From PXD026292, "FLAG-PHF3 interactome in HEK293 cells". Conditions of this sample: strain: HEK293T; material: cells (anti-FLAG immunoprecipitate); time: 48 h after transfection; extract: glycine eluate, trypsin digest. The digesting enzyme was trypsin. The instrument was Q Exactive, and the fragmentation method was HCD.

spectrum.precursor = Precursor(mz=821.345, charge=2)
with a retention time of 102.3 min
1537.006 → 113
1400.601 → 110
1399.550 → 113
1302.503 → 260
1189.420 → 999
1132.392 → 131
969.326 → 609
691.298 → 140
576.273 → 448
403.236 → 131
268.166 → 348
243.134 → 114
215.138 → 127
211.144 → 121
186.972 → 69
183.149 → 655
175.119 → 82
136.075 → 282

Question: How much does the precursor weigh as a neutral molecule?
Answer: The neutral mass is 1640.675 Da, from (m/z − 1.00728) × 2.

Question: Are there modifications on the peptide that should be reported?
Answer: Yes. What should be reported: methylthio (MMTS) blocking on C7.

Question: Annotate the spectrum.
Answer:
175.119,y1 +R
576.273,y5
691.298,y6 +D
969.326,y8 +C(+45.99)E
1132.392,y9 +Y
1189.420,y10 +G
1302.503,y11 +L
1399.550,y12 +P
243.134,b2 +IE
215.138,a2
183.149,int PL-CO
211.144,int PL
268.166,int PLG
136.075,imm Y

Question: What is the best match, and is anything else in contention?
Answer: IEPLGYC(+45.99)EDAESNR
Confidence: confident, 99%